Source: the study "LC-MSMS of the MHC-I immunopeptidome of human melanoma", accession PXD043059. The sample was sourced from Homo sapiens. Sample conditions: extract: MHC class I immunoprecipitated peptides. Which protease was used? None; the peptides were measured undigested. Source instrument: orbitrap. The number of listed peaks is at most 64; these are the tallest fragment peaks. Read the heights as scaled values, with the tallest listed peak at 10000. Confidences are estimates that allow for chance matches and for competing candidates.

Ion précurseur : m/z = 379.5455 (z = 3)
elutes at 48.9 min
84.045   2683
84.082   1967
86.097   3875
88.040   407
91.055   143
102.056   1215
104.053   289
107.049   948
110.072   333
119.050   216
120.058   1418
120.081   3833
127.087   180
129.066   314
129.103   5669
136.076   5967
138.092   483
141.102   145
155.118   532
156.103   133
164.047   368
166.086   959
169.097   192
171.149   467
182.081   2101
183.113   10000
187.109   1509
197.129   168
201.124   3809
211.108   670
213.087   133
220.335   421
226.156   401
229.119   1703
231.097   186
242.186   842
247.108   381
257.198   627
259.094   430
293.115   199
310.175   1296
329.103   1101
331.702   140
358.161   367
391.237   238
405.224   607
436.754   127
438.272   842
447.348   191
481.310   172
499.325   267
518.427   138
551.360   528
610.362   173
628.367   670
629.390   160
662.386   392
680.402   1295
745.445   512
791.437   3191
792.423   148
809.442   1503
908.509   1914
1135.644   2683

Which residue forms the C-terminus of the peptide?
Tyrosine, i.e. Y.

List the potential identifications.
  EVVEELKKY: 0.99

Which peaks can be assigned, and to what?
Imm-Y at 136.076, Imm-L/I at 86.097, a2 at 201.124, y6-H2O at 791.437, Imm-E-H2O at 84.045, y1 at 182.081, Imm-K-NH3 at 84.082, y7 at 908.509, b2 at 229.119, y6 at 809.442, y2 at 310.175, y5 at 680.402, a1 at 102.056, y3 at 438.272, internal LK at 242.186, b2-H2O at 211.108, internal KK at 257.198, y6^2+ at 405.224, y4 at 551.360, internal EE at 259.094, y5-H2O at 662.386, internal VEE at 358.161, internal ELKK at 499.325, internal EE-CO at 231.097, y5-H2O^2+ at 331.702

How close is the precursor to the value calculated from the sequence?
Calculated m/z: 379.5448; error: +1.9 ppm.

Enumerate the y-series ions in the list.
y1, y2, y3, y4, y5, y6 and y7.

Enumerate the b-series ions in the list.
b2.

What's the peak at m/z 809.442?
The m/z 809.442 peak is y6, meaning the last 6 residues (EELKKY), charge 1+.